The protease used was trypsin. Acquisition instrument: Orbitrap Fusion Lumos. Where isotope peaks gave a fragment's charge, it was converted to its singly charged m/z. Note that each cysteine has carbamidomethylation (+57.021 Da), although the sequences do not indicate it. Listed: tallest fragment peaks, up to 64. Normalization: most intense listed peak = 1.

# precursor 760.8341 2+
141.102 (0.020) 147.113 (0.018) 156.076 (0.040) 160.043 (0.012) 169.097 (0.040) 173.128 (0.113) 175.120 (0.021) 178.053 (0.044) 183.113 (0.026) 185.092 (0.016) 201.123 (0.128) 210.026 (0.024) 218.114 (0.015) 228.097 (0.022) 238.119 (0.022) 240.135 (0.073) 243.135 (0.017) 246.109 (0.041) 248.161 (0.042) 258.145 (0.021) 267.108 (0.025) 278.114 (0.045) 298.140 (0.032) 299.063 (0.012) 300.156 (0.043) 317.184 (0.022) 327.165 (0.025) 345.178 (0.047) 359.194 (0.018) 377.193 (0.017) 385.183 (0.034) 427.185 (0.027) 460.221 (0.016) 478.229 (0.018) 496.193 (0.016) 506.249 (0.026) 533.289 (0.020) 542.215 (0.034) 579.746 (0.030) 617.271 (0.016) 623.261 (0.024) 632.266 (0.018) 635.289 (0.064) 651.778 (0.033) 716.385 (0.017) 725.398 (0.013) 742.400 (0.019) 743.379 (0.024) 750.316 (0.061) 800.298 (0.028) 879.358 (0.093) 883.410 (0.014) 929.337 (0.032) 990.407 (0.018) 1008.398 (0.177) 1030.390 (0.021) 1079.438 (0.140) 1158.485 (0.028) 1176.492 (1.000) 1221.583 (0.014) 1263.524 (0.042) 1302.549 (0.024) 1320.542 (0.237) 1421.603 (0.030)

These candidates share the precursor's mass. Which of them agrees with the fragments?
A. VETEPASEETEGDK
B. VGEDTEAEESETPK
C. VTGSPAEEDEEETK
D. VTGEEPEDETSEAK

It's C: VTGSPAEEDEEETK.

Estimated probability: 0.99
Labelled peaks: 141.102 = int. PA-CO, 147.113 = y1, 169.097 = int. PA, 173.128 = a2, 183.113 = b2-H2O, 185.092 = int. SP, 201.123 = b2, 228.097 = int. TGS-H2O, 240.135 = b3-H2O, 246.109 = int. TGS, 248.161 = y2, 258.145 = b3, 298.140 = int. PAE, 317.184 = a4, 327.165 = b4-H2O, 345.178 = b4, 359.194 = y3-H2O, 427.185 = int. PAEE, 496.193 = y8-NH3(2+), 506.249 = y4, 579.746 = y10-H2O(2+), 623.261 = y11-H2O(2+), 632.266 = y11(2+), 635.289 = y5, 750.316 = y6, 879.358 = y7, 1008.398 = y8, 1079.438 = y9, 1158.485 = y10-H2O, 1176.492 = y10, 1263.524 = y11, 1320.542 = y12, 1421.603 = y13